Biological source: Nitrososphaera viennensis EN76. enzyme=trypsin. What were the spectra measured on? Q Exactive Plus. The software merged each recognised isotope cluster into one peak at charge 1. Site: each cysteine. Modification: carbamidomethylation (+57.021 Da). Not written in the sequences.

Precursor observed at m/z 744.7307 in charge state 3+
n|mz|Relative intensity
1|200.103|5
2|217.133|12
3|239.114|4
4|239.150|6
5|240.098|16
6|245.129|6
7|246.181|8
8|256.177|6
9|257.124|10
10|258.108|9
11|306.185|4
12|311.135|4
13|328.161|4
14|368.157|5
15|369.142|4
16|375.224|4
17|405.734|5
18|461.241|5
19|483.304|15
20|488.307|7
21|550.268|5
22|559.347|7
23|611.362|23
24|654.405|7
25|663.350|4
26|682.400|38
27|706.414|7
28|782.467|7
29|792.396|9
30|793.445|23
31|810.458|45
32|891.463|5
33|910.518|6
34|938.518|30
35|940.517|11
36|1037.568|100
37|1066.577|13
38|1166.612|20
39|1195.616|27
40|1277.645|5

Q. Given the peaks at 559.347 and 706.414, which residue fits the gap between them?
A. The observed gap, 147.067, agrees with the residue mass of phenylalanine (F), 147.068.

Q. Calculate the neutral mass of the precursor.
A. 2231.170 Da, i.e. (m/z − 1.00728) × 3.

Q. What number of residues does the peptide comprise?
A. It contains 19 residues.

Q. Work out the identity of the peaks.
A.
- y2, 246.181
- y3, 375.224
- y4, 488.307
- y5, 559.347
- y6, 706.414
- y7, 793.445
- y8, 940.517
- y9, 1037.568
- y10, 1166.612
- b2, 256.177
- b4, 483.304
- b5, 611.362
- b5^2, 306.185
- b6, 682.400
- b7, 810.458
- b7^2, 405.734
- b8, 938.518
- b9, 1066.577
- b10, 1195.616
- y11-NH3, 1277.645
- b2-NH3, 239.150
- a6, 654.405
- a7, 782.467
- a8, 910.518
- QA internal, 200.103
- PF-CO internal, 217.133
- QE-H2O internal, 240.098
- PF internal, 245.129
- QQ internal, 257.124
- QE internal, 258.108
- QQA internal, 328.161
- FALE internal, 461.241
- PFSFA internal, 550.268
- PFSFAL internal, 663.350

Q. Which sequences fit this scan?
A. VRVQQAQQQEPFSFALEVK
ID confidence: 0.99

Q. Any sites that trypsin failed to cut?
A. 1, on the C-terminal side of R2.

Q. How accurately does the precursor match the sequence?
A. Theoretical m/z 744.7306; mass error +0.2 ppm.

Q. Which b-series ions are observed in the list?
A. b2, b4, b5, b6, b7, b8, b9 and b10.

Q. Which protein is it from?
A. Putative membrane alanyl aminopeptidase (NVIE_018390, A0A060HHL3), residues 460 to 478.